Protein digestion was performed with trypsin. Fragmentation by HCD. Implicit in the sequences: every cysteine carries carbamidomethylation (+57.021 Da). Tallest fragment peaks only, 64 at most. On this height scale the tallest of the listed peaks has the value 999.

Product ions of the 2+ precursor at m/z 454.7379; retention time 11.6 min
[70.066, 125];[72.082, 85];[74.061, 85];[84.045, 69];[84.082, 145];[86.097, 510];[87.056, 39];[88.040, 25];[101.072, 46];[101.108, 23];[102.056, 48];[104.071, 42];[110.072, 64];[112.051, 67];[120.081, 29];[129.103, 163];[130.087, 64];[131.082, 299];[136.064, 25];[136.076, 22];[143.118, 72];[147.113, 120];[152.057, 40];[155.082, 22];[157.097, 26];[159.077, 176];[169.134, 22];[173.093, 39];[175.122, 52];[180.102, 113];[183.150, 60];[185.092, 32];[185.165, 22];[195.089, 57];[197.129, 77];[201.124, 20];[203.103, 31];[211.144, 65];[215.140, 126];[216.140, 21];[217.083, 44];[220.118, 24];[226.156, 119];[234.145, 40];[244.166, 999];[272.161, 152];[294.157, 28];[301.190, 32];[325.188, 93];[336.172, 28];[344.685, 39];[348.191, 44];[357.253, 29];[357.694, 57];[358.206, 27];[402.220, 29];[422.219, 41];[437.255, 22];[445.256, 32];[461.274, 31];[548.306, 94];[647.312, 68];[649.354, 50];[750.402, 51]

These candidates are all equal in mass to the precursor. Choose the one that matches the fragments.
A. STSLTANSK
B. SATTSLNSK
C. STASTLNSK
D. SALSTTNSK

Candidate B: SATTSLNSK.

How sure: 99%
Labelled peaks: imm. T at 74.061, imm. K-NH3 at 84.082, imm. L/I at 86.097, imm. N at 87.056, imm. K at 101.108, y1-H2O at 129.103, y1-NH3 at 130.087, a2 at 131.082, y1 at 147.113, b2 at 159.077, y2 at 234.145, y3 at 348.191, y8-H2O(2+) at 402.220, y4 at 461.274, y5 at 548.306, y6 at 649.354, y7 at 750.402